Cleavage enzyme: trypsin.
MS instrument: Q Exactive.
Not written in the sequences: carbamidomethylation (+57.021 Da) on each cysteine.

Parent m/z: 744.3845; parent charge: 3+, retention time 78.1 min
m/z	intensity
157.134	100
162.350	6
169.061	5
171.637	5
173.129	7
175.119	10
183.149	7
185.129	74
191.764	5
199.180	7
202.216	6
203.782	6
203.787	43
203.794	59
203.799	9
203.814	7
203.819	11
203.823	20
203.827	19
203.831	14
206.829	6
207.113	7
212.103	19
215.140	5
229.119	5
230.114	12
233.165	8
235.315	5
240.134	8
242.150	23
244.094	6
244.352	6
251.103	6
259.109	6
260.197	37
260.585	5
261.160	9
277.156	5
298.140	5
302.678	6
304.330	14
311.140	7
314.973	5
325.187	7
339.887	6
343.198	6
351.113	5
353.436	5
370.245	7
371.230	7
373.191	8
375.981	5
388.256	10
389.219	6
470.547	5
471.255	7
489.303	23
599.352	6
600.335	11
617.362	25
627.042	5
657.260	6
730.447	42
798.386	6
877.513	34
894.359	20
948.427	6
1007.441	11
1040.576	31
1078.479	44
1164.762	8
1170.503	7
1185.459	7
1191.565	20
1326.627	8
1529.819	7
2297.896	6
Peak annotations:
260.197,y2 +IK
388.256,y3 +Q
489.303,y4 +T
617.362,y5 +Q
730.447,y6 +L
877.513,y7 +F
1040.576,y8 +Y
185.129,b2 +LA
1078.479,b9
1191.565,b10 +I
370.245,y3-H2O
371.230,y3-NH3
599.352,y5-H2O
600.335,y5-NH3
157.134,a2
212.103,internal QT-H2O
230.114,internal QT
233.165,internal FL-CO
242.150,internal LQ
244.094,internal DQ
251.103,internal YS
261.160,internal FL
277.156,internal IY
311.140,internal YF
325.187,internal LQT-H2O
343.198,internal LQT
389.219,internal FLQ
471.255,internal LQTQ
Peptide call: LAYSDQRDEIYFLQTQIK (secure)
Monoisotopic mass: 2230.1270 Da
Intensity explained: 56%
Bond coverage: 9 of 17
Measured neutral mass: 2230.132 Da
Stretches of unproven order: L1-A2, Y3-E9, I17-K18